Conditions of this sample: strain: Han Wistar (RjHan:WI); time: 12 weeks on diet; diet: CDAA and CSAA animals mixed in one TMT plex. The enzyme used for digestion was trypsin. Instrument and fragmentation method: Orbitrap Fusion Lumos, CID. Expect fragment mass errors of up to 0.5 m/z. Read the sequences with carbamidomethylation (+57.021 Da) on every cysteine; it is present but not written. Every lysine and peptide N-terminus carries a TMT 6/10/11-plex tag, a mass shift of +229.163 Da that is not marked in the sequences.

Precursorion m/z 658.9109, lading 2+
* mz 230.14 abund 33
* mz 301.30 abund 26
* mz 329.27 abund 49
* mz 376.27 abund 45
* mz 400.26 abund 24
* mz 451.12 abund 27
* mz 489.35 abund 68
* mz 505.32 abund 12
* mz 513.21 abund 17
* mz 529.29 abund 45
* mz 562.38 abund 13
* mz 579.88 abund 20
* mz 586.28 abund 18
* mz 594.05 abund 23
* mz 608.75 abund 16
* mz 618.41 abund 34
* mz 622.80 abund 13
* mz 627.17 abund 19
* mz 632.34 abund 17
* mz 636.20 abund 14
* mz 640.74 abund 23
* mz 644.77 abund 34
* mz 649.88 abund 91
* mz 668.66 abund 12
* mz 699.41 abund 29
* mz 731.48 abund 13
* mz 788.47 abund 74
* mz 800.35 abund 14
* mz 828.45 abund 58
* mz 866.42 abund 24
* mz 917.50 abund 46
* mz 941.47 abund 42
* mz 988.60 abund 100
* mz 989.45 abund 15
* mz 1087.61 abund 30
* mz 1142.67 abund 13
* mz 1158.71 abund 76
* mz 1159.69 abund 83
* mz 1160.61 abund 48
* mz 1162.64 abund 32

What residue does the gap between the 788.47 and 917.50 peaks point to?
The residue mass of glutamate (E) is 129.04, which matches the gap of 129.03.

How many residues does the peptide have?
Peptide length = 8 residues.

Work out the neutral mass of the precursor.
A neutral mass of 1315.807 Da follows from (m/z − 1.00728) × 2.

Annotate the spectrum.
376.27 (y1+), 489.35 (y2+), 618.41 (y3+), 731.48 (y4+), 788.47 (y5+), 917.50 (y6+), 988.60 (y7+), 329.27 (b1+), 400.26 (b2+), 529.29 (b3+), 586.28 (b4+), 699.41 (b5+), 828.45 (b6+), 941.47 (b7+), 301.30 (a1+), 649.88 (precursor-H2O++), 989.45 (y7+ M+1)

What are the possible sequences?
VAEGLELK - 99%

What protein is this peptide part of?
Delta(14)-sterol reductase TM7SF2 (Tm7sf2, A6HZC6), residues 84 to 91.

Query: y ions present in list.
y1, y2, y3, y4, y5, y6 and y7.